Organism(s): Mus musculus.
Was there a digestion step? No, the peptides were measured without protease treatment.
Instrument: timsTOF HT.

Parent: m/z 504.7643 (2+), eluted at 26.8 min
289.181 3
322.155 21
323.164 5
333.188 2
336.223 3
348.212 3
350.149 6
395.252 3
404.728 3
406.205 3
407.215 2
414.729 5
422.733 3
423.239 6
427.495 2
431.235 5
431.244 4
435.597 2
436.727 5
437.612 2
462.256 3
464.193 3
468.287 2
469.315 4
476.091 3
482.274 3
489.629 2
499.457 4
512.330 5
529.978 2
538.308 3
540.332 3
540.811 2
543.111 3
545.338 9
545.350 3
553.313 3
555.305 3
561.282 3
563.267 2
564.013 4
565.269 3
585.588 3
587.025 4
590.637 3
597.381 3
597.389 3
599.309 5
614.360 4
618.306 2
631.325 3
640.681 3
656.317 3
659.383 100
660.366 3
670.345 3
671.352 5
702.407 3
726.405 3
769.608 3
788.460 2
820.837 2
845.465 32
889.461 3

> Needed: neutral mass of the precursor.
A neutral mass of 1007.514 Da follows from (m/z − 1.00728) × 2.

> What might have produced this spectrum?
- YWNVRGLT, very likely

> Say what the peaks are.
545.34 is y5, 659.38 is y6, 845.47 is y7, 423.24 is y7 2+, 350.15 is b2, 464.19 is b3, 563.27 is b4, 889.46 is b7, 414.73 is y7-NH3 2+, 436.73 is b7-NH3 2+, 322.16 is a2

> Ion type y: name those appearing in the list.
y5, y6 and y7.

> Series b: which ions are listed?
b2, b3, b4 and b7.

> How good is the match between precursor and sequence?
The calculated value is m/z 504.7667, and the resulting error is -4.8 ppm.

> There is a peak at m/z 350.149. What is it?
m/z 350.149 is labelled b2, which refers to the first 2 residues (YW), charge 1+.